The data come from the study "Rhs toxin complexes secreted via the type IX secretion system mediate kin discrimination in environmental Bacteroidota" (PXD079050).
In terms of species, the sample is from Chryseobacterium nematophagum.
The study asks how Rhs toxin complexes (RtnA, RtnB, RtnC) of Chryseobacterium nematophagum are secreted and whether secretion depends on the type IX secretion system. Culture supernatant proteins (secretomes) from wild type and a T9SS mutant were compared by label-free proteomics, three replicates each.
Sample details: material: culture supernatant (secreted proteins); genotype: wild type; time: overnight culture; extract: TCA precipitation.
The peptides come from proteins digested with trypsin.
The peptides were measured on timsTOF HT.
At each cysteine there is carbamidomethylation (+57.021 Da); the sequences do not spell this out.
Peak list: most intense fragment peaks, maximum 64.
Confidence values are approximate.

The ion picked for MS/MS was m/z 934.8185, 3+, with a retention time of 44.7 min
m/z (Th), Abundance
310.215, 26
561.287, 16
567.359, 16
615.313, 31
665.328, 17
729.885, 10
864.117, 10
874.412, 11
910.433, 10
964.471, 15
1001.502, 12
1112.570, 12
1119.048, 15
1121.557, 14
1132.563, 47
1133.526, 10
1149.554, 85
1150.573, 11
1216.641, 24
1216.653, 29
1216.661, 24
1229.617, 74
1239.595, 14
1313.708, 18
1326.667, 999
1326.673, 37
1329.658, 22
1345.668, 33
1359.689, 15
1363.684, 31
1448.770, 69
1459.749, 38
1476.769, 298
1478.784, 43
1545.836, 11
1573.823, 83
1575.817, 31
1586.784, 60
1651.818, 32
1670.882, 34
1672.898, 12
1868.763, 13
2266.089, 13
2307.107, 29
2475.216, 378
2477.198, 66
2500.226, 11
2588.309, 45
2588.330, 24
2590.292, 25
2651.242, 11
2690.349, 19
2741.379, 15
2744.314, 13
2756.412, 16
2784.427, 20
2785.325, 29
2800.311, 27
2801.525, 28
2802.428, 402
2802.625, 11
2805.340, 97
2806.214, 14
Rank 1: LTLPAAGLRYCPYPPPAASDTGSLSAR
Reliability: 0.90
Modifications: only the fixed ones
Formula: C124H196N34O38S
Calculated mass: 2801.4170 Da
Precursor mass error: +5.9 ppm
Share of listed intensity explained: 73%
Bond coverage: 9 of 26
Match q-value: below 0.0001
From protein: Uncharacterized protein (D1632_15980, A0A3M7L8X8)
Location: 596-622
Protein's organism: Chryseobacterium nematophagum
Measured neutral mass: 2801.434 Da
Residues the ladder does not order: L1-T2, P4-A5, A6-C11, P16-A17, A18-R27
Fragment assignments: {"310.215": "b3-H2O", "615.313": "y13 2+", "729.885": "b13-H2O 2+", "964.471": "y10", "1132.563": "y12", "1216.653": "b11", "1229.617": "y13", "1313.708": "b12", "1326.667": "y14", "1448.770": "a13", "1459.749": "b13-NH3", "1476.769": "b13", "1545.836": "a14", "1573.823": "b14", "1586.784": "y16", "1670.882": "b15", "2307.107": "y22", "2475.216": "y24", "2588.309": "y25", "2802.428": "parent"}